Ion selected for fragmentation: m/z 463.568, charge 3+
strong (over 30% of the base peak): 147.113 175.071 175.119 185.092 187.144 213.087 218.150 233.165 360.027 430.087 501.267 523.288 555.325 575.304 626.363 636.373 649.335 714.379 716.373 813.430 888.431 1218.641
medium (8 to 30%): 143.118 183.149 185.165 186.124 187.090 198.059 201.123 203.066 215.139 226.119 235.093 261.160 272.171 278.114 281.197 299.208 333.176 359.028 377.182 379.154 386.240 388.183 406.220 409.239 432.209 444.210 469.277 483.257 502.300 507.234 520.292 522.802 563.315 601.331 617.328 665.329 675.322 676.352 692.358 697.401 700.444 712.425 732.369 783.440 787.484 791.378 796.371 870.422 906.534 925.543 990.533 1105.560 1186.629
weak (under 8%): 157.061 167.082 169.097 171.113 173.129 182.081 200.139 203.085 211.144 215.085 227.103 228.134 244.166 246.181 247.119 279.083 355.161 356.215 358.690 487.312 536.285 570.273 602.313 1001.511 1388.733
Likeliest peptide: DSGKLPDTLEDAK
Assignment confidence: 0.99
Modified residues: none; Formula: C58H97N15O24; Calculated monoisotopic mass: 1387.6831 Da; Intensity explained: 22%; Source protein: WW domain-binding protein 4 (Wbp4, Q61048); Protein positions: 210-222; Protein's organism: Mus musculus; Neutral mass: 1387.682 Da
Fragment matches: 888.431 y(8)+, 218.150 y(2)+, 501.267 b(5)+, 175.071 a(2)+, 147.113 y(1)+, 575.304 y(5)+, 676.352 y(6)+, 483.257 b(5)-H2O+, 444.210 y(4)-H2O+, 333.176 y(3)+, 386.240 internal SGKL, 299.208 internal GKL, 870.422 y(8)-H2O+, 791.378 y(7)+, 203.066 b(2)+, 201.123 y(2)-NH3+, 388.183 b(4)+, 1186.629 y(11)+, 1001.511 y(9)+, 200.139 y(2)-H2O+

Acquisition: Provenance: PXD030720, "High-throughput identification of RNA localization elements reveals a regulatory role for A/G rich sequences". Sampled organism(s): Mus musculus. Conditions of this sample: material: RNA pull-down eluate from differentiated neuronal cell lysate; extract: desthiobiotinylated RNA affinity purification. Protease used: trypsin. The instrument was Q Exactive HF. Charge deconvolution was applied to those fragments whose charge was readable.